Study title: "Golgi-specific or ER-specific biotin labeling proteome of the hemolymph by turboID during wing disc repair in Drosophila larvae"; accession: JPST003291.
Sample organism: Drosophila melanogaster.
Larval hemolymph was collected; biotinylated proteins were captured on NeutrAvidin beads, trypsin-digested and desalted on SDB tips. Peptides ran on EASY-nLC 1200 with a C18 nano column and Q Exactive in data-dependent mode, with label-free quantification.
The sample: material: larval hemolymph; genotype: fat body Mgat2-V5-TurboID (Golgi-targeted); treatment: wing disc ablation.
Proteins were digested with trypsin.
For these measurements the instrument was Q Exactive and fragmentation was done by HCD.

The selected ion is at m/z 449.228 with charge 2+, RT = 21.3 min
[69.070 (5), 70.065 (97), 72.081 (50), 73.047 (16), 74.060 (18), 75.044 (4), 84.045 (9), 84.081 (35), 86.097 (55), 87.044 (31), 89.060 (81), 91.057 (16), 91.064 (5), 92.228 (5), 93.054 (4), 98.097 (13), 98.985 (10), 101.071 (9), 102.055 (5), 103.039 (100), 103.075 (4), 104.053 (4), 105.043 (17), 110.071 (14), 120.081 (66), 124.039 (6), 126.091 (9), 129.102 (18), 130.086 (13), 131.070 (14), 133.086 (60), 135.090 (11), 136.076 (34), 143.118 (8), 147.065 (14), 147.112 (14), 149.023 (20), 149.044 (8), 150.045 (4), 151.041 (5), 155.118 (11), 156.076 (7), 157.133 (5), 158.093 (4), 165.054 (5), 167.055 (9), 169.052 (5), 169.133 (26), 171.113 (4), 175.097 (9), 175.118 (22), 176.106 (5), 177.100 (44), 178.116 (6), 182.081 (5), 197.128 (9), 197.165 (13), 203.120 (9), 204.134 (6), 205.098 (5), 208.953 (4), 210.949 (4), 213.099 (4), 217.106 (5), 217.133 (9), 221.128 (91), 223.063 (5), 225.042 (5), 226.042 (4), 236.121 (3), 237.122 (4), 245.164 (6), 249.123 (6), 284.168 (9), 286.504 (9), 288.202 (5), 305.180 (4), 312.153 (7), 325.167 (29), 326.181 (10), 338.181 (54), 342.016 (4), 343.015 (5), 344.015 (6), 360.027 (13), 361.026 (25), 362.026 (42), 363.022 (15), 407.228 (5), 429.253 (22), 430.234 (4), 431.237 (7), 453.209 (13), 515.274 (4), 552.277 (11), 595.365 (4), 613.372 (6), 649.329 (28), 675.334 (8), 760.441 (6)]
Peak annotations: 70.065 = Imm-P, 72.081 = Imm-V, 74.060 = a1, 120.081 = Imm-F, 136.076 = Imm-Y, 158.093 = y1-NH3, 175.118 = y1, 221.128 = a2, 249.123 = b2, 312.153 = PVD internal, 325.167 = y5^2, 338.181 = y2, 453.209 = y3, 552.277 = y4, 649.329 = y5
Rank 1: TFPVDYR (prob. 99%)
PTMs: none | Calculated mass: 896.4392 Da | Explained intensity: 33% | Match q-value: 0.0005 | Neutral mass: 896.441 Da | Stretches of unproven order: T1-F2